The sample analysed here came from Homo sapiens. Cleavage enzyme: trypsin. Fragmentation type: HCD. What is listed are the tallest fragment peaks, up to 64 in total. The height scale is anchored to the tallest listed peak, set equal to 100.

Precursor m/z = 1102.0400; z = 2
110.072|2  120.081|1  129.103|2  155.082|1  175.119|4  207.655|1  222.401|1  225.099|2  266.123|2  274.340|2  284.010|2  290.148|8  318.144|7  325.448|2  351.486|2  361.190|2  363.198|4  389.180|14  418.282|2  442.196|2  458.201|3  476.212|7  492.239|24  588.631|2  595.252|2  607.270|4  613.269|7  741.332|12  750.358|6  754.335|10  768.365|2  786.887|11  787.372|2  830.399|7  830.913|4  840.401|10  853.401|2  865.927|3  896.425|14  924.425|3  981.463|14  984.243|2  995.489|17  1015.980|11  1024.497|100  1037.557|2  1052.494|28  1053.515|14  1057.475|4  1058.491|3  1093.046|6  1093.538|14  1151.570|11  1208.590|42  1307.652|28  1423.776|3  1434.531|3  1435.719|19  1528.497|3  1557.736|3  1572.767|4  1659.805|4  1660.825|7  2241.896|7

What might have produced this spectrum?
(ac)-LPGYASHQVGVAGAVFDESTR
How sure: 0.99
Lower-ranked matches: none found

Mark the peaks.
{"imm H": 110.072, "imm F": 120.081, "internal PG": 155.082, "y1": 175.119, "internal SH": 225.099, "internal HQ": 266.123, "internal PGY": 318.144, "y3": 363.198, "internal PGYA": 389.180, "internal PGYAS": 476.212, "y4": 492.239, "y5": 607.270, "internal PGYASH": 613.269, "b7-H2O": 750.358, "y6": 754.335, "b7": 768.365, "y15^2+": 786.887, "y16^2+": 830.399, "y7": 853.401, "y17^2+": 865.927, "b8": 896.425, "y8": 924.425, "y9": 981.463, "b9": 995.489, "y20-NH3^2+": 1015.980, "y20^2+": 1024.497, "y10": 1052.494, "parent-H2O^2+": 1093.046, "parent-NH3^2+": 1093.538, "b11": 1151.570, "y12": 1208.590, "y13": 1307.652, "y14": 1435.719, "y15": 1572.767, "y16": 1659.805}

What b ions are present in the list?
b7, b8, b9 and b11.

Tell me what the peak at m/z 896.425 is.
The signal at m/z 896.425 is annotated b8: the first 8 residues (LPGYASHQ), charge 1+.

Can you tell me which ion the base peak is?
m/z 1024.497 is assigned as y20^2+, that is, the last 20 residues (PGYASHQVGVAGAVFDESTR), charge 2+.

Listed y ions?
y1, y3, y4, y5, y6, y7, y8, y9, y10, y12, y13, y14, y15, y16, y17 and y20.